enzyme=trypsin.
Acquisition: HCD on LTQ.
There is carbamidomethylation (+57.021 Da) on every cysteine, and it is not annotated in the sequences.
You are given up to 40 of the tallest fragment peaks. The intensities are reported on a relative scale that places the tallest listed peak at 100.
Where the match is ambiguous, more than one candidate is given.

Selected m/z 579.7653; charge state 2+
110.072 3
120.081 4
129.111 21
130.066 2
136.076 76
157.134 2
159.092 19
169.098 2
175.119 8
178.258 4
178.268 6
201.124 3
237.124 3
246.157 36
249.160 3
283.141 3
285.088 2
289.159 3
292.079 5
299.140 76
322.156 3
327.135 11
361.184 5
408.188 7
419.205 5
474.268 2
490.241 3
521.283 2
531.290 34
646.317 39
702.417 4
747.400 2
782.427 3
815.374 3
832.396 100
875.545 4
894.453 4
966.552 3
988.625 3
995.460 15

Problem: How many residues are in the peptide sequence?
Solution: Its length is 9 residues.

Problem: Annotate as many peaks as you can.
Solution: 175.119 (y1) | 246.157 (y2) | 361.184 (y3) | 474.268 (y4) | 531.290 (y5) | 646.317 (y6) | 832.396 (y7) | 995.460 (y8) | 327.135 (b2) | 815.374 (y7-NH3) | 408.188 (y7-NH3^2+) | 299.140 (a2) | 136.076 (Imm-Y) | 159.092 (Imm-W)

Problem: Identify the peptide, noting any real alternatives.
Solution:
1) YYWDGLDAR (firm, 99%)

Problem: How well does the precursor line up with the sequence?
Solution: Error in ppm: +1.6 (calculated m/z 579.7644).

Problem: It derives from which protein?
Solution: dTDP-glucose 4,6-dehydratase (rffB, Q2KA19), residues 113 to 121.

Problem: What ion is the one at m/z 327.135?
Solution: m/z 327.135 = b2; the first 2 residues (YY), charge 1+.

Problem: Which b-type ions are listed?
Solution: b2.